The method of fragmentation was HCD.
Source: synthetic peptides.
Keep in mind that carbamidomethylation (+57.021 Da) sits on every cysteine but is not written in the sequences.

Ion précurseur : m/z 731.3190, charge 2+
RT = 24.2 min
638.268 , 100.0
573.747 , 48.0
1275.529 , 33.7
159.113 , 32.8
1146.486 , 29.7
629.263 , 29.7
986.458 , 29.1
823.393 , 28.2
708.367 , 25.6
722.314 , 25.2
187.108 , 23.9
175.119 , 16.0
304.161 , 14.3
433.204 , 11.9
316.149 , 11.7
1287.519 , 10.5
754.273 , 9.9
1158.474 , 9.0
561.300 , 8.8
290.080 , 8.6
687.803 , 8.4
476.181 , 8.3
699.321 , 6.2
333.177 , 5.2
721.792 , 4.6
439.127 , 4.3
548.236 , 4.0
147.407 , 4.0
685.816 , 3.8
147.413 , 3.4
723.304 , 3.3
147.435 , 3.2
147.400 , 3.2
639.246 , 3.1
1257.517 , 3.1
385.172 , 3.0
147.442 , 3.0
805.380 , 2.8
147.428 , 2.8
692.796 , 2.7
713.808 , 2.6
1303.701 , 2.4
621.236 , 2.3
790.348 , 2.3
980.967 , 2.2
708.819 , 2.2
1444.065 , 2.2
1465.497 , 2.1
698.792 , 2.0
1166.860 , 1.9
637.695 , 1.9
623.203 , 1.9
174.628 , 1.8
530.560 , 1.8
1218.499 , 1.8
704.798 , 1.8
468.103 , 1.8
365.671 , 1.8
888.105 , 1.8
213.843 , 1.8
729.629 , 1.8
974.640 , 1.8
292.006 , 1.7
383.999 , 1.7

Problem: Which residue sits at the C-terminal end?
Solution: Arginine, i.e. R.

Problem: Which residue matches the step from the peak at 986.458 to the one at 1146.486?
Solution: The two peaks differ by 160.028; this matches cysteine (C) with carbamidomethylation, residue mass 160.031.

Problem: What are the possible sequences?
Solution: SVECYDFKEER [near certain]

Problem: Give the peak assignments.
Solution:
a2+: 159.113
y1+: 175.119
b2+: 187.108
internal EC: 290.080
y2+: 304.161
b3+: 316.149
y3+: 433.204
internal CYD: 439.127
b4+: 476.181
y4+: 561.300
y8++: 573.747
b5-H2O+: 621.236
y9-H2O++: 629.263
y9++: 638.268
b5+: 639.246
y10++: 687.803
y5+: 708.367
precursor-H2O++: 722.314
b6+: 754.273
y6-H2O+: 805.380
y6+: 823.393
y7+: 986.458
y8+: 1146.486
b9+: 1158.474
y9-H2O+: 1257.517
y9+: 1275.529
b10+: 1287.519

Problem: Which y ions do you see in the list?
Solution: y1, y2, y3, y4, y5, y6, y7, y8, y9 and y10.

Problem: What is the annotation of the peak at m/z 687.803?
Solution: That peak, m/z 687.803, is y10++: the last 10 residues (VECYDFKEER), charge 2+.

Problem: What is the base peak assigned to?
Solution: m/z 638.268 corresponds to y9++, i.e. the last 9 residues (ECYDFKEER), charge 2+.

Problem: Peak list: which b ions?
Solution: b2, b3, b4, b5, b6, b9 and b10.